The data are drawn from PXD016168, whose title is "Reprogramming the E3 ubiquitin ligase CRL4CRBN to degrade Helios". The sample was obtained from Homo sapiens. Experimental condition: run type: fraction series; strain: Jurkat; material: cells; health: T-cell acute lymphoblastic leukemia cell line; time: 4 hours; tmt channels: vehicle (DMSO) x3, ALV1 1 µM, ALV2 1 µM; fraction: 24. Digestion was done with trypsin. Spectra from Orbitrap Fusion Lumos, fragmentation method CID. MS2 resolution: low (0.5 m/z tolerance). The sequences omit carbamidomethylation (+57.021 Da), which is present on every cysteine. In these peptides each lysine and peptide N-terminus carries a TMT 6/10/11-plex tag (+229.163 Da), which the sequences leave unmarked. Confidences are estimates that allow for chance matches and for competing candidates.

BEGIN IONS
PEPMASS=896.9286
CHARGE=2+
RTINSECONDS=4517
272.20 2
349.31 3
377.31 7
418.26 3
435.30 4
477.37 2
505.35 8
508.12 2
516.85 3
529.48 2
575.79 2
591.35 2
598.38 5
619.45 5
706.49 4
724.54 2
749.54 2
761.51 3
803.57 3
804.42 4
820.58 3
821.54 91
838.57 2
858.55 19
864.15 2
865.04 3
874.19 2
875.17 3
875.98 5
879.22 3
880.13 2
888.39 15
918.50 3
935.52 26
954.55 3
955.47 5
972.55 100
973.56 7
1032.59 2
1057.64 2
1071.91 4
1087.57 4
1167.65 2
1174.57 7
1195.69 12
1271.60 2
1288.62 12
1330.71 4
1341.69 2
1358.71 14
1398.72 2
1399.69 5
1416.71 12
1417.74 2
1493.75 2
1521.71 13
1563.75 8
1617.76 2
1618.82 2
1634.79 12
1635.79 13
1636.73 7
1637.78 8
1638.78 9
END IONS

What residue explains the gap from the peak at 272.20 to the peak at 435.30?
It works out to 163.10, which fits tyrosine (Y) (residue mass 163.06).

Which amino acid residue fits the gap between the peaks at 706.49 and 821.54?
Gap 115.05: aspartate (D), residue mass 115.03.

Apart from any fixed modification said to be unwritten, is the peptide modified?
No, nothing to report.

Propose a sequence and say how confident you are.
FQNSDNPYYYPR
Probability: 0.99

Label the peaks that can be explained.
y2 = 272.20, a1 = 349.31, b1 = 377.31, y3-NH3 = 418.26, y3 = 435.30, a2 = 477.37, b2 = 505.35, a3 = 591.35, y4 = 598.38, b3 = 619.45, b4 = 706.49, y5 = 761.51, b5-H2O = 803.57, b5-NH3 = 804.42, b5 = 821.54, y6 = 858.55, b6-NH3 = 918.50, b6 = 935.52, y7-H2O = 954.55, y7-NH3 = 955.47, y7 = 972.55, y7 isotope = 973.56, b7 = 1032.59, y8 = 1087.57, y9 = 1174.57, b8 = 1195.69, y10-NH3 = 1271.60, y10 = 1288.62, a9 = 1330.71, b9-NH3 = 1341.69, b9 = 1358.71, y11-H2O = 1398.72, y11-NH3 = 1399.69, y11 = 1416.71, y11 isotope = 1417.74, a10 = 1493.75, b10 = 1521.71, b11 = 1618.82

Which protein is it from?
Telomerase-binding protein EST1A (SMG6, Q86US8), residues 501 to 512.

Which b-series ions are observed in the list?
b1, b2, b3, b4, b5, b6, b7, b8, b9, b10 and b11.

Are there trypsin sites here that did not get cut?
Count: 0.